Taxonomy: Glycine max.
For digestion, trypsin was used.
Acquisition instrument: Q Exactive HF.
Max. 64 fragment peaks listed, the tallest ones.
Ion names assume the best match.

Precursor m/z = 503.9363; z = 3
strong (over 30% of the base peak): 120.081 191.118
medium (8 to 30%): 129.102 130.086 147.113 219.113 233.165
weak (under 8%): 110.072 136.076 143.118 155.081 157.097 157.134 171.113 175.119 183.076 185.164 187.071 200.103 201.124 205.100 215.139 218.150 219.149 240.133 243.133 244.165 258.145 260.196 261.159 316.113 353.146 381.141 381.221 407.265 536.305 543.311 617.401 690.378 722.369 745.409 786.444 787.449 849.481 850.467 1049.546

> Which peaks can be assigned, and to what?
Imm-F 120.081; y1-H2O+ 129.102; y1-NH3+ 130.086; y1+ 147.113; int. GE 187.071; a2+ 191.118; int. AQ 200.103; int. IE-CO 215.139; b2+ 219.113; int. FI-CO 233.165; int. IE 243.133; y2+ 260.196; int. FI 261.159; int. GEE 316.113; y3+ 407.265; y4+ 536.305; y6+ 722.369; y7+ 850.467; y9+ 1049.546

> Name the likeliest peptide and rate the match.
AFIEAQKGEEFLK
Reliability: 99%
Alternatives: none

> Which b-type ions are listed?
b2.